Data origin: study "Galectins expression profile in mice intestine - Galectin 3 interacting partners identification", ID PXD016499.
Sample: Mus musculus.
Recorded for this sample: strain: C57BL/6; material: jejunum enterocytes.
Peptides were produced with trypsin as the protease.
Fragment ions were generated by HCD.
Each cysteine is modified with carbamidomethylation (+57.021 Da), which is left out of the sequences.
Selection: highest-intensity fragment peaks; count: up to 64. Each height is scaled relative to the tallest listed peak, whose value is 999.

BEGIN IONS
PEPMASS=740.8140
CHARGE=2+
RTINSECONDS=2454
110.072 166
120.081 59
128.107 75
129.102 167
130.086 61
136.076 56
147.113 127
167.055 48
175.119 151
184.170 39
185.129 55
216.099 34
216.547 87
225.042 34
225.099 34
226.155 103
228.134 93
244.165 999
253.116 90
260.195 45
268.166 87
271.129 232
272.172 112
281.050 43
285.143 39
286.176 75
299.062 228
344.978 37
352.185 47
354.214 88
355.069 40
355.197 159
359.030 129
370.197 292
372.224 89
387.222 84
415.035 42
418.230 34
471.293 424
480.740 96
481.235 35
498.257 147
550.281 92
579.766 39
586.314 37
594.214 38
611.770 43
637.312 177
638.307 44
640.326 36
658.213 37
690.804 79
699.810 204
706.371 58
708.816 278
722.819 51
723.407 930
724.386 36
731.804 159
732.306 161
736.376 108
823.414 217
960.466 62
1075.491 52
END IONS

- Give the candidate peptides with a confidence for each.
  1) EEM(ox)DHSVSPFMR (0.99)

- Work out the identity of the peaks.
  y_1 175.119
y_4 550.281
y_5 637.312
y_6 736.376
y_7 823.414
y_8 960.466
y_8^2 480.740
y_9 1075.491
y_10^2 611.770
b_5 658.213
b_5-CH4SO 594.214
parent-CH4SO^2 708.816
parent-H2O^2 731.804
parent-NH3^2 732.306
Imm-H 110.072
Imm-F 120.081